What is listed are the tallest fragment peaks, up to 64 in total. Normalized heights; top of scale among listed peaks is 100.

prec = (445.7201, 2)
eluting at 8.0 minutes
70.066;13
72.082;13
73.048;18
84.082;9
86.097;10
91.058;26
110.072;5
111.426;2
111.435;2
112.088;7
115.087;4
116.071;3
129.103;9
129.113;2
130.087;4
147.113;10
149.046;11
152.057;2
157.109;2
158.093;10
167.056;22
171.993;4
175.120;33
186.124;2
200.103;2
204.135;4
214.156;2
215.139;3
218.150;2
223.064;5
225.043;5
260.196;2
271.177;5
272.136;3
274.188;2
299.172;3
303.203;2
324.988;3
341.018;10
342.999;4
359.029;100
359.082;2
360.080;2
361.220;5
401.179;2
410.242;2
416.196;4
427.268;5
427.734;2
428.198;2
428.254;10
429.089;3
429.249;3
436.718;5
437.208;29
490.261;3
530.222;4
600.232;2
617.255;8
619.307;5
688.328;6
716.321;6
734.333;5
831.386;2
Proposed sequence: RDEESVR
Posterior probability: 99%
Alternative assignments: nothing close
PTMs: none
Chemical formula: C34H59N13O15
Error: +0.3 ppm
Intensity explained: 31%
Bonds covered: 6 of 6
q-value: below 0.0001
Precursor neutral mass: 889.426 Da
Residues the ladder does not order: none
Marked peaks:
| m/z | ion |
|---|---|
| 175.120 | y1 |
| 437.208 | precursor-NH3++ |
| 72.082 | immonium V |
| 158.093 | y1-NH3 |
| 617.255 | b5 |
| 112.088 | immonium R-NH3 |
| 716.321 | b6 |
| 688.328 | a6 |
| 361.220 | y3 |
| 436.718 | precursor-H2O++ |
| 734.333 | y6 |
| 619.307 | y5 |
| 530.222 | b4 |
| 272.136 | b2 |
| 490.261 | y4 |
| 157.109 | y1-H2O |
| 401.179 | b3 |
| 600.232 | b5-NH3 |
| 129.113 | a1 |
| 274.188 | y2 |

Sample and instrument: The origin of the sample is Homo sapiens. Recorded for this sample: time: 1 h; method: label-free. Proteolytic enzyme: trypsin. Method used for fragmentation: HCD.